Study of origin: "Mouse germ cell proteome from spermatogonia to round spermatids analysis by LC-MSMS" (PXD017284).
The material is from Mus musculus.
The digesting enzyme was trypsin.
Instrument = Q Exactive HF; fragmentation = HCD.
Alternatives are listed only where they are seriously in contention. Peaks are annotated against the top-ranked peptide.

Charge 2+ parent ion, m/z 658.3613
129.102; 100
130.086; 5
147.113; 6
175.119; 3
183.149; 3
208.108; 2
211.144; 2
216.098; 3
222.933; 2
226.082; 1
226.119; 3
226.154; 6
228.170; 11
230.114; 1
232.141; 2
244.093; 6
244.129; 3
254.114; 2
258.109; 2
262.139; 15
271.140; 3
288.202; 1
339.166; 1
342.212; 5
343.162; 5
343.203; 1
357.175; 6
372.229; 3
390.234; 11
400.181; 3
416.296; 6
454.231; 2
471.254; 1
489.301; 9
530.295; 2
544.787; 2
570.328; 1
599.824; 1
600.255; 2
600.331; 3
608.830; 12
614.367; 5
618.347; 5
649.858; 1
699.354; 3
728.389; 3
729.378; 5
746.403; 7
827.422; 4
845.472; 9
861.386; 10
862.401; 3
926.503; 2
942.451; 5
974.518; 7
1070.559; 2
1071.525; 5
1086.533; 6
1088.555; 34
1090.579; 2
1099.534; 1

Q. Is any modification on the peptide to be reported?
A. Negative.

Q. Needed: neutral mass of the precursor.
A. 1314.708 Da = 2 × (m/z − 1.00728).

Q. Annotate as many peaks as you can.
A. y(1) = 147.113, y(2) = 262.139, y(3) = 390.234, y(4) = 489.301, y(5) = 618.347, y(6) = 746.403, y(7) = 845.472, y(8) = 974.518, y(9) = 1088.555, y(9)(2+) = 544.787, y(10)(2+) = 608.830, b(2) = 228.170, b(3) = 342.212, b(4) = 471.254, b(5) = 570.328, b(7) = 827.422, y(1)-H2O = 129.102, y(1)-NH3 = 130.086, y(2)-H2O = 244.129, y(5)-H2O = 600.331, y(6)-H2O = 728.389, y(6)-NH3 = 729.378, y(9)-NH3 = 1071.525, y(10)-H2O(2+) = 599.824, b(2)-NH3 = 211.144, b(4)-NH3 = 454.231, NE-CO internal = 216.098, NE-H2O internal = 226.082, QE-CO internal = 230.114, NE internal = 244.093, QE internal = 258.109, EVQ-H2O internal = 339.166, NEV internal = 343.162, EVQ internal = 357.175

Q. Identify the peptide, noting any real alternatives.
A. VKNEVQEVKDK
Certainty: confident, 99%

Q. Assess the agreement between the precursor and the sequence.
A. The m/z should be 658.3644 in theory, so the error is -4.8 ppm.